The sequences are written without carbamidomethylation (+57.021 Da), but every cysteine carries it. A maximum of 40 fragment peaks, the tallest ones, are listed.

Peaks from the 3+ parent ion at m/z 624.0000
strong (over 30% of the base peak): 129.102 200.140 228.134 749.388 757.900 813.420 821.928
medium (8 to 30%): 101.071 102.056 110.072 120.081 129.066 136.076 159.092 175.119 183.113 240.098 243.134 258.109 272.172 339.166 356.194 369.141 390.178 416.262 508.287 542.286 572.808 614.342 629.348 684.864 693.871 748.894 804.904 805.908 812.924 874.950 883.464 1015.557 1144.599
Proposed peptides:
- NLQQELETQNQKLQR: 99%
Modifications: none | Monoisotopic mass: 1868.9704 Da | Precursor error: +4.1 ppm | Share of listed intensity explained: 68% | Source protein: Kinesin-like protein KIF23 (KIF23, Q02241) | Protein's organism: Homo sapiens | Order not fixed by the main ion series: N1-L2, T8-K12, L13-Q14
Marked peaks: 101.071: Q immonium, 102.056: E immonium, 175.119: y1, 200.140: a2, 228.134: b2, 240.098: int QE-H2O, 243.134: int EL, 258.109: int QE, 339.166: b3-NH3, 356.194: b3, 416.262: y3, 508.287: y8²⁺, 572.808: y9²⁺, 629.348: y10²⁺, 684.864: y11-H2O²⁺, 693.871: y11²⁺, 748.894: y12-H2O²⁺, 749.388: y12-NH3²⁺, 757.900: y12²⁺, 812.924: y13-H2O²⁺, 813.420: y13-NH3²⁺, 821.928: y13²⁺, 1015.557: y8, 1144.599: y9

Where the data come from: The sample under study is from Homo sapiens. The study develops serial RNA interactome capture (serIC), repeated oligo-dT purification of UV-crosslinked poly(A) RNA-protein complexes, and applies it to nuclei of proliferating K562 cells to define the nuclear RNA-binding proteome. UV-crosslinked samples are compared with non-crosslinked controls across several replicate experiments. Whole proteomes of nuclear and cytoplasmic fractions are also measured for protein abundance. Recorded for this sample: strain: K562; material: nuclear fraction; extract: total protein; method: nanoLC-MS/MS Q Exactive Plus, data-dependent; fraction: unfractionated. Proteolytic enzyme: trypsin. Fragmentation type: HCD.